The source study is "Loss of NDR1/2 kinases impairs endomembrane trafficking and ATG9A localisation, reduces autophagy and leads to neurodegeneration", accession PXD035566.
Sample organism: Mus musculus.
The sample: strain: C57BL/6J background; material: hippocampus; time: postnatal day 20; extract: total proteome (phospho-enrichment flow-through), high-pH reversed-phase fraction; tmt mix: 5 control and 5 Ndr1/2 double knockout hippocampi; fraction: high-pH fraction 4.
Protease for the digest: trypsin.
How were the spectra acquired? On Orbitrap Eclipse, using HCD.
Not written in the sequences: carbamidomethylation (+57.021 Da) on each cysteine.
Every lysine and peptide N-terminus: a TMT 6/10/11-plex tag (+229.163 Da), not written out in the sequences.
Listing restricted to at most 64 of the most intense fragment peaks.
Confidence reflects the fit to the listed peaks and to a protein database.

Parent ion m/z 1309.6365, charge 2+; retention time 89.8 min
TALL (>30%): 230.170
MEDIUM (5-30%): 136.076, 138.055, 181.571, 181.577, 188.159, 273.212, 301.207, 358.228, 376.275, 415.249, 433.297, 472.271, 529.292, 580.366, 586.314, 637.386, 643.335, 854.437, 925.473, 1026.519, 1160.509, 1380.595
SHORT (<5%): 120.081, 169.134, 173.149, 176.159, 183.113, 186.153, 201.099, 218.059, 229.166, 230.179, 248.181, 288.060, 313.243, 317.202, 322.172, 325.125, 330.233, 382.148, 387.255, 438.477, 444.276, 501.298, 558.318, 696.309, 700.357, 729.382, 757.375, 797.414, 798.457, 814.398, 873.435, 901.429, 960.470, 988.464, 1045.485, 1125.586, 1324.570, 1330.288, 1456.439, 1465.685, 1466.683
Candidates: {"AGGGGGGGGGSSGDYGLVTAGCGFGK": 0.99}
Modified residues: only the fixed ones; Elemental formula: C104[13C]8H174N30[15N]2O38S; Monoisotopic mass: 2617.2597 Da; Precursor error: -0.5 ppm; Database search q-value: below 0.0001; Measured neutral mass: 2617.258 Da; Stretches of unproven order: Y15-G16
Matched peaks: F immonium = 120.081 | Y immonium = 136.076 | internal GC = 218.059 | whole tag = 230.170 | a1 = 273.212 | b1 = 301.207 | a2 = 330.233 | b2 = 358.228 | y1 = 376.275 | a3 = 387.255 | b3 = 415.249 | y2 = 433.297 | a4 = 444.276 | b4 = 472.271 | a5 = 501.298 | b5 = 529.292 | a6 = 558.318 | y3 = 580.366 | b6 = 586.314 | y4 = 637.386 | b7 = 643.335 | b8 = 700.357 | a9 = 729.382 | b9 = 757.375 | y5 = 797.414 | b10 = 814.398 | y6 = 854.437 | a11 = 873.435 | b11 = 901.429 | y7 = 925.473 | a12 = 960.470 | b12 = 988.464 | y8 = 1026.519 | b13 = 1045.485 | y9 = 1125.586 | b14 = 1160.509 | b16 = 1380.595